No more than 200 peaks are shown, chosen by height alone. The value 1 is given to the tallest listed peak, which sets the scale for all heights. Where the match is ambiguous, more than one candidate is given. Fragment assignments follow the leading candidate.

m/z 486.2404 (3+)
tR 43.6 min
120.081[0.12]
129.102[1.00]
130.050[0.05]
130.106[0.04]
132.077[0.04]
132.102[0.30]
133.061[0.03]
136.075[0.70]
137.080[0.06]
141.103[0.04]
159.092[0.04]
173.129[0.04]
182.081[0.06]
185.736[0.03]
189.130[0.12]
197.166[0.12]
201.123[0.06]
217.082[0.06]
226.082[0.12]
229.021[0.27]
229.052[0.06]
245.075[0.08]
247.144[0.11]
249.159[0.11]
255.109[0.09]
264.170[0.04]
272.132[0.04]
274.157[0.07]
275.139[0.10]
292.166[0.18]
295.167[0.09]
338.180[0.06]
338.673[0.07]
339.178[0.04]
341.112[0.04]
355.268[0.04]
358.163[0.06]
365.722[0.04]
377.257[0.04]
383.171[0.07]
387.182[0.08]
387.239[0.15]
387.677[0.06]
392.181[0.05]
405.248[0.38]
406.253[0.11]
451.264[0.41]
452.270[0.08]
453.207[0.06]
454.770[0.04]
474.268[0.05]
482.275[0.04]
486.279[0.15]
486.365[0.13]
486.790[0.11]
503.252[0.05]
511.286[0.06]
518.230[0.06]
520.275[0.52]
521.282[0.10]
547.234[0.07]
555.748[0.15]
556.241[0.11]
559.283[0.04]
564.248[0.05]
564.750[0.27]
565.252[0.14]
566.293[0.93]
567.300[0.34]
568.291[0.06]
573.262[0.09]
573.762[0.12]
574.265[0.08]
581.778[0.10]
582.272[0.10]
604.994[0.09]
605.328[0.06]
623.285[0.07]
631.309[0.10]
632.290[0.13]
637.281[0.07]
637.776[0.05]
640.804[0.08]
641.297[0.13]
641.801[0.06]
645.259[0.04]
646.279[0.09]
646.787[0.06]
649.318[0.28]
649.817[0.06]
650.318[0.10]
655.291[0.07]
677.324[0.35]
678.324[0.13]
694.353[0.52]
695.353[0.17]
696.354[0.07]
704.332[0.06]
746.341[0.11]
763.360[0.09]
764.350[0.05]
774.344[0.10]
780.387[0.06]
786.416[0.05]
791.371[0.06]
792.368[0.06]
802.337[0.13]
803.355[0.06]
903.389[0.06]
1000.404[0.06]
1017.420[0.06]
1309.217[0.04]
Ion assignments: 132.102: y1, 295.167: y2, 451.264: y3, 566.293: y4, 694.353: y5, 292.166: b2, 405.248: b3, 520.275: b4, 649.318: b5, 763.360: b6, 581.778: b9²⁺, 677.324: y5-NH3, 338.673: y5-H2O²⁺, 791.371: y6-NH3, 274.157: b2-H2O, 275.139: b2-NH3, 387.239: b3-H2O, 503.252: b4-NH3, 631.309: b5-H2O, 632.290: b5-NH3, 746.341: b6-NH3, 573.262: b9-NH3²⁺, 264.170: a2, 377.257: a3, 217.082: int DE-CO, 245.075: int DE, 358.163: int IDE, 392.181: int YID, 136.075: imm. Y, 137.080: imm. Y isotope, 339.178: y5-H2O²⁺ isotope, 406.253: b3 isotope, 452.270: y3 isotope, 521.282: b4 isotope, 567.300: y4 isotope, 650.318: b5 isotope, 678.324: y5-NH3 isotope, 695.353: y5 isotope, 696.354: y5 2nd isotope, 792.368: y6-NH3 isotope
Rank 1: KYIDENQDRYI
Assignment confidence: 0.99
Not ruled out: none close
Mods: none
Molecular formula: C64H97N17O22
Monoisotopic mass: 1455.6994 Da
Mass error: -0.0 ppm
Explained intensity: 53%
Cleavages seen: 9 of 10
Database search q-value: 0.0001
Protein: Cytosolic non-specific dipeptidase (CNDP2, Q96KP4)
Position in protein: 9-19
Measured neutral mass: 1455.699 Da
Order taken from the database: K1-Y2

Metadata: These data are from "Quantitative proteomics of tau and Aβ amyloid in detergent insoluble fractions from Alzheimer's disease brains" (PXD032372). The sample originates from Homo sapiens. Conditions of this sample: material: frontal cortex; clinical group: Alzheimer's disease. Digestion enzyme: Lys-N. Fragmentation: HCD; instrument: Orbitrap Eclipse.